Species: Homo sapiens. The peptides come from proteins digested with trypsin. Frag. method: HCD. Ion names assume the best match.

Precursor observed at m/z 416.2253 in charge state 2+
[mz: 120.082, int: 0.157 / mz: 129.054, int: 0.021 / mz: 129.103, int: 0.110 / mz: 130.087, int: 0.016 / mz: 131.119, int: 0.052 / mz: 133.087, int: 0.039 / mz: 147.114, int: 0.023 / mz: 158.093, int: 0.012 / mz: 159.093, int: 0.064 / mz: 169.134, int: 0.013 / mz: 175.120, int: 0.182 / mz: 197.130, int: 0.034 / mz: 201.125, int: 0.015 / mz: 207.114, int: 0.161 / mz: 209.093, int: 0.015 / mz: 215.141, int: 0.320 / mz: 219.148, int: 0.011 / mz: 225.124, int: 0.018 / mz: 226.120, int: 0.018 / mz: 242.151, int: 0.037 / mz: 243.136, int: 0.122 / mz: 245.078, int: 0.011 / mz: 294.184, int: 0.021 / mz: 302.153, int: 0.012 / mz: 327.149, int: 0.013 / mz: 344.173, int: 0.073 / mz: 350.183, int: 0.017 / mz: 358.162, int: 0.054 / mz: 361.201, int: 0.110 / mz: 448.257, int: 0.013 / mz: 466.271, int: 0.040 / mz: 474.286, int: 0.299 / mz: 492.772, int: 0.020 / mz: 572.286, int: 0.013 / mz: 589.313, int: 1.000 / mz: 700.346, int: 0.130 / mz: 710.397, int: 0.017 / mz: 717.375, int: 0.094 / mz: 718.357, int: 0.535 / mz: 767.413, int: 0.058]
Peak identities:
y1 +R 175.120
y2 +W 361.201
y3 +L 474.286
y4 +D 589.313
y5 +Q(+0.98) 718.357
b2 +LQ(+0.98) 243.136
b3 +D 358.162
y1-NH3 158.093
y2-NH3 344.173
y4-NH3 572.286
y5-H2O 700.346
b2-H2O 225.124
a2 215.141
internal Q(+0.98)D 245.078
immonium W 159.093
Match: LQ(+0.98)DLWR
P(correct): 99%
Could also be: none
Elemental formula: C38H58N10O11; Matched intensity: 74%; From protein: Rho GTPase-activating protein 17 (ARHGAP17, Q68EM7); Location: 357-362; Neutral mass: 830.436 Da